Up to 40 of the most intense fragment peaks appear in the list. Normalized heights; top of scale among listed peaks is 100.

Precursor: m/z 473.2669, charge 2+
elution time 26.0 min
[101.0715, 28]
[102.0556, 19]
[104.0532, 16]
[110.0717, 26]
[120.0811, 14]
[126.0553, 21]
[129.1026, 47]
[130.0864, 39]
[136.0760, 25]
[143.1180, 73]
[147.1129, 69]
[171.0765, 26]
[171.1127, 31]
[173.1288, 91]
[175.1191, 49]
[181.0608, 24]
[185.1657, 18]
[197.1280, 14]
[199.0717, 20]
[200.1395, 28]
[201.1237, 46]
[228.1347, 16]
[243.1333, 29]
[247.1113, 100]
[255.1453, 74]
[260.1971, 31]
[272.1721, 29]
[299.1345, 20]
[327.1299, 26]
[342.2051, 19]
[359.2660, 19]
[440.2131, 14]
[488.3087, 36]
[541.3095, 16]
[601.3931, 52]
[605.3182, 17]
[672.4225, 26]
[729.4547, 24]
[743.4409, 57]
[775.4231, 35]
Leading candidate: AVGITLDEK
Chance of being right: 95%
PTMs: none
Error: +1.5 ppm
Matched intensity: 27%
Cleavages seen: 4 of 8
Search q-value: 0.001
Precursor neutral mass: 944.519 Da
Specificity: one end was not made by the enzyme
Labelled peaks:
* 102.0556 = imm E
* 129.1026 = y1-18
* 130.0864 = y1-17
* 143.1180 = a2
* 147.1129 = y1
* 171.1127 = b2
* 200.1395 = a3
* 228.1347 = b3
* 605.3182 = y5
* 775.4231 = y7

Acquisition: Digested with trypsin. Mass spectrometer used: Q Exactive.